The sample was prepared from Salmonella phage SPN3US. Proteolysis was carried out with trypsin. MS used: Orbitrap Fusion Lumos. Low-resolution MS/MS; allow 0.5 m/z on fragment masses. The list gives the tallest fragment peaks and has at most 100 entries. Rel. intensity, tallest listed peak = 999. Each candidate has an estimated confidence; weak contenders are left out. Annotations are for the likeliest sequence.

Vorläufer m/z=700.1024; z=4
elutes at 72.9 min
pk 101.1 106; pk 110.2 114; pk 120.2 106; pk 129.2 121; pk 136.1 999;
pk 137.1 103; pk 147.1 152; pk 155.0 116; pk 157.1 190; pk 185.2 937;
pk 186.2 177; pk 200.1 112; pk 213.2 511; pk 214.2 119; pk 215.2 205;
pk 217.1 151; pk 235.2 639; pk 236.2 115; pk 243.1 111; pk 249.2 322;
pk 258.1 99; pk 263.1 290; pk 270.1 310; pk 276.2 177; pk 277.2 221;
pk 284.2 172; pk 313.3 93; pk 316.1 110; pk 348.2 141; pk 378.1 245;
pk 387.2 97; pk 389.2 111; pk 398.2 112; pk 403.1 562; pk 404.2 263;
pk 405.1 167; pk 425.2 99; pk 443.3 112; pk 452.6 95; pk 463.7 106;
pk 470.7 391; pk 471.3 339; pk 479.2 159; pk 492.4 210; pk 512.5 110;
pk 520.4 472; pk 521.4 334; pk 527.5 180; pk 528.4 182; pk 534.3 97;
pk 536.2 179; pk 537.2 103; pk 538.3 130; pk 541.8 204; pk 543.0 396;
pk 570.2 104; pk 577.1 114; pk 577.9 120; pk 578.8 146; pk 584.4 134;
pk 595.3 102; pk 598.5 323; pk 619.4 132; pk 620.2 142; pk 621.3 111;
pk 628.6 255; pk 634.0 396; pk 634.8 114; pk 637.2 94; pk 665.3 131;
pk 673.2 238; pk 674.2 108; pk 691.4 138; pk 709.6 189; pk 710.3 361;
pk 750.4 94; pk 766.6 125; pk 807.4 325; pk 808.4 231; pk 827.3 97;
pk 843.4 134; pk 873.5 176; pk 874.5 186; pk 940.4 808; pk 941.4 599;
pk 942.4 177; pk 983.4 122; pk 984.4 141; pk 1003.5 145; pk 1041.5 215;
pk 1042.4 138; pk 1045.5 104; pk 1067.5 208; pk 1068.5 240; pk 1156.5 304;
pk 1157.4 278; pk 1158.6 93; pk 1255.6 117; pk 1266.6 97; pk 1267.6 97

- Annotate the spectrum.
  imm. Y: 136.1
a2: 185.2
y8: 940.4
y8 13C: 941.4
b2: 213.2
b5: 520.4
b12^2+: 634.0
y8^2+: 470.7
y12^2+: 710.3
b8: 807.4
b11^2+: 598.5
b3: 270.1
y10: 1156.5
y10 13C: 1157.4
y5: 673.2
y9: 1041.5
b10: 1067.5
y4: 536.2
y2: 276.2
y3: 405.1
y1: 147.1
y10^2+: 578.8
y9 13C: 1042.4
y7: 843.4
y13^2+: 766.6
y11: 1255.6
y5 13C: 674.2
y2-H2O: 258.1
y3-H2O: 387.2
b12: 1266.6
b10^2+: 534.3
b12 13C: 1267.6
b7: 750.4

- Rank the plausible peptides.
  IVGIHTEGPYQAIYVDTPGLHMEEK 99%